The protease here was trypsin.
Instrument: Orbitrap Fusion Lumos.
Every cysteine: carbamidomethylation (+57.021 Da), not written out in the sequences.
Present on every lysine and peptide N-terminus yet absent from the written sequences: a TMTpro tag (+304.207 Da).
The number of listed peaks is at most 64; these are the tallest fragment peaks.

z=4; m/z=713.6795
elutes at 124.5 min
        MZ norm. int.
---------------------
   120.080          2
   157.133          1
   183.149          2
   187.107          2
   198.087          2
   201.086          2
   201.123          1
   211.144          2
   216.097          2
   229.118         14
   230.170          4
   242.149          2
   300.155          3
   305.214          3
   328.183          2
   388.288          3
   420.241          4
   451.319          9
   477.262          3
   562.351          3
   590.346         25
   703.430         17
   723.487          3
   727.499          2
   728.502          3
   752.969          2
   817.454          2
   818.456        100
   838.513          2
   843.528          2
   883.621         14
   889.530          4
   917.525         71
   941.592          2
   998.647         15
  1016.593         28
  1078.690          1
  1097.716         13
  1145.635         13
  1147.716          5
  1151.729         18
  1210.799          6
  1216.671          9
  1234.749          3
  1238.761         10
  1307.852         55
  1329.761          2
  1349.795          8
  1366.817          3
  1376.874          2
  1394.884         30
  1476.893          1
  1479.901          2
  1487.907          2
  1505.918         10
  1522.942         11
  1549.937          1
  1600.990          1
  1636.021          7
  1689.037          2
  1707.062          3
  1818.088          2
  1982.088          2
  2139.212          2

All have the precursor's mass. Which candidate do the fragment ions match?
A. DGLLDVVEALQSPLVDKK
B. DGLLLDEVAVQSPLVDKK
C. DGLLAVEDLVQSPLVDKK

Option A.

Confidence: 0.99
Peaks accounted for: 183.149 = PL-28 internal | 198.087 = QS-18 internal | 201.086 = EA internal | 201.123 = LD-28 internal | 211.144 = PL internal | 216.097 = QS internal | 229.118 = LD internal | 242.149 = LQ internal | 300.155 = VEA internal | 305.214 = whole tag | 420.241 = b1 | 451.319 = y1 | 477.262 = b2 | 562.351 = a3 | 590.346 = b3 | 703.430 = b4 | 752.969 = y8-18^2 | 818.456 = b5 | 883.621 = y2 | 889.530 = a6 | 917.525 = b6 | 998.647 = y3 | 1016.593 = b7 | 1097.716 = y4 | 1145.635 = b8 | 1210.799 = y5 | 1216.671 = b9 | 1307.852 = y6 | 1329.761 = b10 | 1376.874 = y7-18 | 1394.884 = y7 | 1505.918 = y8-17 | 1522.942 = y8 | 1636.021 = y9 | 1707.062 = y10 | 1818.088 = y11-18